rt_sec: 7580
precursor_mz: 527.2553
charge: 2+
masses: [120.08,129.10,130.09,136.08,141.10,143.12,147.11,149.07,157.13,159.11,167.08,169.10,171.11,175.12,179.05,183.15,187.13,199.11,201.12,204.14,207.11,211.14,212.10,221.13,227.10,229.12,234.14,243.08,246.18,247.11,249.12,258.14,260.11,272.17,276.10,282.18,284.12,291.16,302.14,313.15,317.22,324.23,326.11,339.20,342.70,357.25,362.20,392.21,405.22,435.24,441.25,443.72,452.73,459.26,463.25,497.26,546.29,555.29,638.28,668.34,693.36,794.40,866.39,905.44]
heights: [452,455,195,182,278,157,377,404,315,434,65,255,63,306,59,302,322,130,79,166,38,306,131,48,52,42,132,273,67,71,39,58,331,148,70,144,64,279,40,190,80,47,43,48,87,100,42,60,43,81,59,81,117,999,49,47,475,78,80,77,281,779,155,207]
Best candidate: MQTFSPAGSK
Assignment confidence: high, 99%
Error: -0.0 ppm
Share of listed intensity explained: 54%
Bonds covered: 8 of 9
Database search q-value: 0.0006
From protein: Laminin subunit alpha-5 (LAMA5, O15230)
Neutral mass: 1052.496 Da
Annotated peaks:
120.08: immonium F
129.10: y1-H2O
130.09: y1-NH3
141.10: int. PA-CO
147.11: y1
169.10: int. PA
221.13: y5-H2O++
234.14: y2
243.08: b2-NH3
249.12: int. TF
260.11: b2
291.16: y3
313.15: int. SPAG
362.20: y4
441.25: y5-H2O
452.73: y9-H2O++
459.26: y5
546.29: y6
693.36: y7
794.40: y8
905.44: y9-NH3

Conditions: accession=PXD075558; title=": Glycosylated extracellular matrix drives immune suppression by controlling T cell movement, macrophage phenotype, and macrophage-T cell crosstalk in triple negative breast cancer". The biological source of the sample is Homo sapiens. Protease used: trypsin. Instrument | Q Exactive.